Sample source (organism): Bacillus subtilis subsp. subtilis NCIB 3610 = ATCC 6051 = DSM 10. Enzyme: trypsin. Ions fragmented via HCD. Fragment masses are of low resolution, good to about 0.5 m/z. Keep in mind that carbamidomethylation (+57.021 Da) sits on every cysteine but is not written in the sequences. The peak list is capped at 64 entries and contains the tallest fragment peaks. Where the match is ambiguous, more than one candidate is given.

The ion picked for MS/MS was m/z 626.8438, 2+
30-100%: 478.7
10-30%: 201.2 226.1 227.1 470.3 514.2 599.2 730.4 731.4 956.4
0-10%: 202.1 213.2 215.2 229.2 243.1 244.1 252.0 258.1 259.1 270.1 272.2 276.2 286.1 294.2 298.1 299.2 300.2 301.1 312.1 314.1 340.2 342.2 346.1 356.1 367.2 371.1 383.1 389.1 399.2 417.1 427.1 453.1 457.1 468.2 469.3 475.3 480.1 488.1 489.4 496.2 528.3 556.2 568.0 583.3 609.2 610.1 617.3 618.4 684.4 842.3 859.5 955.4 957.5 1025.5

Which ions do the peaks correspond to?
{"y2": 276.2, "y3": 389.1, "y5": 617.3, "y6": 730.4, "y8": 955.4, "y8^2": 478.7, "b3": 298.1, "y2-H2O": 258.1, "y4-H2O": 470.3, "y5-H2O": 599.2, "y8-H2O^2": 469.3, "a3": 270.1, "a4": 367.2}

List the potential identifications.
[Gln->pyro-Glu]-QSVPQLEVLEK
Certainty: 99%

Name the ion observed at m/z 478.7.
Identity of m/z 478.7: y8^2 - the last 8 residues (PQLEVLEK), charge 2+.

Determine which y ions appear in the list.
y2, y3, y5, y6 and y8.

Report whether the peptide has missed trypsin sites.
No.